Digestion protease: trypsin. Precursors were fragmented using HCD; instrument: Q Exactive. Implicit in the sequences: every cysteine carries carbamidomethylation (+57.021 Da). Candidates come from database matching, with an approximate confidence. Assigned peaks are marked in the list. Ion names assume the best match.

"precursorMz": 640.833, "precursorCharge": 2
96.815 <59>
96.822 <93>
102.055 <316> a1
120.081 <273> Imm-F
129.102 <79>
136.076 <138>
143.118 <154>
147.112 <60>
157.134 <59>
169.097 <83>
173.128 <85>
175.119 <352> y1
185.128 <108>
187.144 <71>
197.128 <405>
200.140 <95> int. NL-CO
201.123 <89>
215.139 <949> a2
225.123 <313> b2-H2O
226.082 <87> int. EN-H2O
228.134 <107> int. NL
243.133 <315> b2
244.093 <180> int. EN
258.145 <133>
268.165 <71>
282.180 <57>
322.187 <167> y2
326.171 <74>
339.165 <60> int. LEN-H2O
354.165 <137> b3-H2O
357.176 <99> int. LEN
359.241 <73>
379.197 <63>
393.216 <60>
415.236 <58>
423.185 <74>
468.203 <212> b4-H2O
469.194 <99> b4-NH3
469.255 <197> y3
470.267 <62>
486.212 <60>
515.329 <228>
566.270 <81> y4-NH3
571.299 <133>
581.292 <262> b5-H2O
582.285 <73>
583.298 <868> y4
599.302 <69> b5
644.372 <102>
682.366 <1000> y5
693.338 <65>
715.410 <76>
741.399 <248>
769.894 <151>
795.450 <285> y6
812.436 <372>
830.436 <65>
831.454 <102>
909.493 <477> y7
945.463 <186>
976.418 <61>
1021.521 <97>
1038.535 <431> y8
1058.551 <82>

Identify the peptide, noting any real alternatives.
ELENLVNFFR 99%